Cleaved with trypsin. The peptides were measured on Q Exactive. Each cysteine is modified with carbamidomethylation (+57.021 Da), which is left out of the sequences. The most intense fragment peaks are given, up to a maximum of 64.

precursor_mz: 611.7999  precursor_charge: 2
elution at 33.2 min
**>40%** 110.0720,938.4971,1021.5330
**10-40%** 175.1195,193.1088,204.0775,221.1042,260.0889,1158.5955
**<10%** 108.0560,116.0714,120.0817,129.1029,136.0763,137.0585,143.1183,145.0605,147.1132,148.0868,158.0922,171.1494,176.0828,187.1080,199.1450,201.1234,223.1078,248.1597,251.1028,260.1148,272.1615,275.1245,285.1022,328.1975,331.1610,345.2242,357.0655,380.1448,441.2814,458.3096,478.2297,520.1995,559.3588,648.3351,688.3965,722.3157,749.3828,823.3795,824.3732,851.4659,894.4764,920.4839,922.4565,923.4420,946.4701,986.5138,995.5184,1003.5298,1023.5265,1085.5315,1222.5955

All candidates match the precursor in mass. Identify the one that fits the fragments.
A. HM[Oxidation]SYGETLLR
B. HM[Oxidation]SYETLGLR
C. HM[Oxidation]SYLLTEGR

Option B, HM[Oxidation]SYETLGLR. Matching b and y ions: 6 for A, 9 for B and 6 for C.

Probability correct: 0.99
Peak assignments:
m/z 110.0720: immonium H
m/z 136.0763: immonium Y
m/z 158.0922: y1-NH3
m/z 175.1195: y1
m/z 221.1042: b2-CH4SO
m/z 223.1078: internal SY-CO
m/z 251.1028: internal SY
m/z 272.1615: internal TLG
m/z 285.1022: b2
m/z 328.1975: y3-NH3
m/z 345.2242: y3
m/z 380.1448: internal SYE
m/z 441.2814: y4-NH3
m/z 458.3096: y4
m/z 559.3588: y5
m/z 688.3965: y6
m/z 851.4659: y7
m/z 920.4839: y8-H2O
m/z 938.4971: y8
m/z 1021.5330: y9-CH4SO
m/z 1085.5315: y9
m/z 1222.5955: parent